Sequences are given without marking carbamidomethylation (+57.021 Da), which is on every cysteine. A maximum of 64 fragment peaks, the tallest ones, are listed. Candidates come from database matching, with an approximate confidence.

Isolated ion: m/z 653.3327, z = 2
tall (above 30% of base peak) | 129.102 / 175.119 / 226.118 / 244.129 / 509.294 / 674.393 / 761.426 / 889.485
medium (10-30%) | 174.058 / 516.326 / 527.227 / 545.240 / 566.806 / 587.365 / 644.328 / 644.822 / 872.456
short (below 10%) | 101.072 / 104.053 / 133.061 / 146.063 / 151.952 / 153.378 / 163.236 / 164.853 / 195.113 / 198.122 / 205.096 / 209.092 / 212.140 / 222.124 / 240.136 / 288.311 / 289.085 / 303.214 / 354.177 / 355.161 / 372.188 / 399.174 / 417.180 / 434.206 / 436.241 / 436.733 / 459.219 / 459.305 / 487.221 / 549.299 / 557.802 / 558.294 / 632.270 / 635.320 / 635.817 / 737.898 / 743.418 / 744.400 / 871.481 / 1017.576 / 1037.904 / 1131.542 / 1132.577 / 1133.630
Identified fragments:
- y(1) +R, 175.119
- y(2) +K, 303.214
- y(4) +GV, 459.305
- y(5) +G, 516.326
- y(6) +A, 587.365
- y(7) +S, 674.393
- y(8) +S, 761.426
- y(9) +Q, 889.485
- y(10) +K, 1017.576
- y(10)++, 509.294
- y(11)++ +D, 566.806
- b(1) +[Acetyl]-M, 174.058
- b(2) +D, 289.085
- b(3) +K, 417.180
- b(4) +Q, 545.240
- b(5) +S, 632.270
- b(11), 1131.542
- y(8)-H2O, 743.418
- y(8)-NH3, 744.400
- y(9)-H2O, 871.481
- y(9)-NH3, 872.456
- y(9)-H2O++, 436.241
- y(9)-NH3++, 436.733
- y(11)-H2O++, 557.802
- y(11)-NH3++, 558.294
- b(3)-H2O, 399.174
- b(4)-H2O, 527.227
- a(1), 146.063
- prec-H2O++, 644.328
- prec-NH3++, 644.822
- DK internal, 244.129
- DKQ internal, 372.188
- DKQS internal, 459.219
- imm. Q, 101.072
- imm. M, 104.053
Assignment: [Acetyl]-MDKQSSAGGVKR, 0.99
Error: +0.1 ppm
Share of listed intensity explained: 76%
Neutral mass: 1304.651 Da

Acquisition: The analysed material came from Homo sapiens. Sample details: material: ejaculated spermatozoa. Cleaved with trypsin. The fragments were produced by HCD.